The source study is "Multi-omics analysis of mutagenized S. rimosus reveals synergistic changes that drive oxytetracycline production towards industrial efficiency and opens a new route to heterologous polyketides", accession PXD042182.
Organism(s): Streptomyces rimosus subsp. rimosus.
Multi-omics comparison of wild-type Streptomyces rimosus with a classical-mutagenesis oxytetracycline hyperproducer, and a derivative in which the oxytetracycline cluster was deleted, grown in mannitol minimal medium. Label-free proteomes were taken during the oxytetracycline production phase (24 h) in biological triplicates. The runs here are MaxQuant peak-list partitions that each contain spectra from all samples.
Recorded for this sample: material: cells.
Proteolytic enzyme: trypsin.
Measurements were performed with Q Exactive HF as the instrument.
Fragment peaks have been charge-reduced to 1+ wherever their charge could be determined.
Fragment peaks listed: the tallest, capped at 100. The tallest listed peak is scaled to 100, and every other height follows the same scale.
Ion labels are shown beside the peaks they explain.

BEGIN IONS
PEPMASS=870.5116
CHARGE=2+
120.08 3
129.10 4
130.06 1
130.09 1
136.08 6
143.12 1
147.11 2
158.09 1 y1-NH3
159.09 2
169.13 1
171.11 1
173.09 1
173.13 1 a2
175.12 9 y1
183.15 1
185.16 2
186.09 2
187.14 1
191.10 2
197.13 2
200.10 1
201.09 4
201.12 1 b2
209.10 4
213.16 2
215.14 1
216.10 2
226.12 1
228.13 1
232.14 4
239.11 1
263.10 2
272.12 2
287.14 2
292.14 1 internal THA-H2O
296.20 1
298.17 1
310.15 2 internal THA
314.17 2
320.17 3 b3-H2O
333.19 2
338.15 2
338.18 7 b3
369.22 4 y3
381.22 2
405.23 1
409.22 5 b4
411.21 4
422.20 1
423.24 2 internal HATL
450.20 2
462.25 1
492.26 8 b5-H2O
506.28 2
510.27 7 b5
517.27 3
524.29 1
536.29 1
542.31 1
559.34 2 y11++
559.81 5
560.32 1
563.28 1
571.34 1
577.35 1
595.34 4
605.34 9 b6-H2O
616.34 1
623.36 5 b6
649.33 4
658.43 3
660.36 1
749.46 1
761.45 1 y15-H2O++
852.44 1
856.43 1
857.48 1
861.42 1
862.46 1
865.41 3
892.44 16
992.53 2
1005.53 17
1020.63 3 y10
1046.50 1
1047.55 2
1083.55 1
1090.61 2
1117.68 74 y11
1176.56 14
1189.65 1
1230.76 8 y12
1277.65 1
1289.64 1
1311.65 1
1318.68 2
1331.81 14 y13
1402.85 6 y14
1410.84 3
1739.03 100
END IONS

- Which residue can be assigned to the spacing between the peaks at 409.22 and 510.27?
  Spacing 101.05 -> threonine (T), residue mass 101.05.

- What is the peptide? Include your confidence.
  VTHATLPPSVLAALPPR [99%]